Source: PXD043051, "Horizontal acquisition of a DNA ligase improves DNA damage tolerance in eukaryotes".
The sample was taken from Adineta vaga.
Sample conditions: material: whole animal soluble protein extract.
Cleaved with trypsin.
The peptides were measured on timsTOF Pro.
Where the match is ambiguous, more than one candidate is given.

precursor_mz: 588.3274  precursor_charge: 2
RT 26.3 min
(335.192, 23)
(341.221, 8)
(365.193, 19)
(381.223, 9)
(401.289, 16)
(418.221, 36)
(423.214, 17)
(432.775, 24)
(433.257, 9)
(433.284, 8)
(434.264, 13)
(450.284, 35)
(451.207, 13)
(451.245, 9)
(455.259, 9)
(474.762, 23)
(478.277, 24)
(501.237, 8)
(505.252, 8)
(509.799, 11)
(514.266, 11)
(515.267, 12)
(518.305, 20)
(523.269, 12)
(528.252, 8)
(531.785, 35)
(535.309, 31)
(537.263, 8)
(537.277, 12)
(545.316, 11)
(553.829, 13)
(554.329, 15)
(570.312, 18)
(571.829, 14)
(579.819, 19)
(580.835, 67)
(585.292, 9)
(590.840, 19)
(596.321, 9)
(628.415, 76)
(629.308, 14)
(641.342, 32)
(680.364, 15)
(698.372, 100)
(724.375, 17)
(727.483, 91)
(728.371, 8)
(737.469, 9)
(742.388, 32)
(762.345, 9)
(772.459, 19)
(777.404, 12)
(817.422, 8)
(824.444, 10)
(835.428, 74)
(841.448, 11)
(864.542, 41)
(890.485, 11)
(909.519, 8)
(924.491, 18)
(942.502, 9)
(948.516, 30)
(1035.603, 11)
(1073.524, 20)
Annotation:
* 335.192 = y3
* 434.264 = y4
* 535.309 = y5
* 698.372 = y6
* 835.428 = y7
* 418.221 = y7^2
* 948.516 = y8
* 474.762 = y8^2
* 531.785 = y9^2
* 341.221 = b3
* 478.277 = b4
* 641.342 = b5
* 742.388 = b6
* 841.448 = b7
* 942.502 = b8
* 515.267 = b9^2
* 680.364 = y6-H2O
* 817.422 = y7-H2O
* 523.269 = y9-NH3^2
* 724.375 = b6-H2O
* 824.444 = b7-NH3
* 924.491 = b8-H2O
* 450.284 = a4
* 579.819 = precursor-NH3^2
* 365.193 = internal-NLH
Sequence: LNLHYTVTSK, very high, 99%
Calculated mass: 1174.6346 Da
Precursor error: +4.8 ppm
Matched intensity: 48%
Backbone bonds with an ion: 9 of 9
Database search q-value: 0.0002
Observed mass: 1174.640 Da
Order taken from the database: none